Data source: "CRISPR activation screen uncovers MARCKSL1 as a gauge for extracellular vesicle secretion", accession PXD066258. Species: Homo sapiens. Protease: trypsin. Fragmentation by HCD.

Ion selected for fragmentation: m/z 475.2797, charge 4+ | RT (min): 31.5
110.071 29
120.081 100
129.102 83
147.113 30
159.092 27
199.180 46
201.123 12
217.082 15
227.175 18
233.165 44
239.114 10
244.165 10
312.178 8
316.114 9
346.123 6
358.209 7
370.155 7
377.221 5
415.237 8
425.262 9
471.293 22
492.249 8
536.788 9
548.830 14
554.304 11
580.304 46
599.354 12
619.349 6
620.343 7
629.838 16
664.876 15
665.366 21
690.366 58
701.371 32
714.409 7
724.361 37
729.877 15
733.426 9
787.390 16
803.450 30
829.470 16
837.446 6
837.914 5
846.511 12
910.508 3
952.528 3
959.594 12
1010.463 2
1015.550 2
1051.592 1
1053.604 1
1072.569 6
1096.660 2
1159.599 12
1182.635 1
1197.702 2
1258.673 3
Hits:
1. KTAGLVMTHLILKDMVK (confidence 99%)
Calculated monoisotopic mass: 1897.0893 Da
Precursor error: +0.2 ppm
Bonds covered: 12 of 16
From protein: Condensin complex subunit 1 (NCAPD2, Q15021)
Species: Homo sapiens
Precursor neutral mass: 1897.090 Da
Order not shown by the fragments: K1-G4, M15-V16
Fragment matches:
110.071 29 imm. H
120.081 100 n/a
129.102 83 y1-H2O+
147.113 30 y1+
159.092 27 n/a
199.180 46 n/a
201.123 12 n/a
217.082 15 n/a
227.175 18 n/a
233.165 44 n/a
239.114 10 n/a
244.165 10 n/a
312.178 8 n/a
316.114 9 n/a
346.123 6 n/a
358.209 7 b4+
370.155 7 int. MTH
377.221 5 y3+
415.237 8 n/a
425.262 9 n/a
471.293 22 b5+
492.249 8 y4+
536.788 9 n/a
548.830 14 y9++
554.304 11 n/a
580.304 46 n/a
599.354 12 y10++
619.349 6 n/a
620.343 7 y5+
629.838 16 n/a
664.876 15 y11++
665.366 21 n/a
690.366 58 n/a
701.371 32 n/a
714.409 7 y12++
724.361 37 n/a
729.877 15 n/a
733.426 9 y6+
787.390 16 n/a
803.450 30 n/a
829.470 16 n/a
837.446 6 n/a
837.914 5 n/a
846.511 12 y7+
910.508 3 n/a
952.528 3 n/a
959.594 12 y8+
1010.463 2 n/a
1015.550 2 n/a
1051.592 1 n/a
1053.604 1 n/a
1072.569 6 n/a
1096.660 2 y9+
1159.599 12 n/a
1182.635 1 n/a
1197.702 2 y10+
1258.673 3 n/a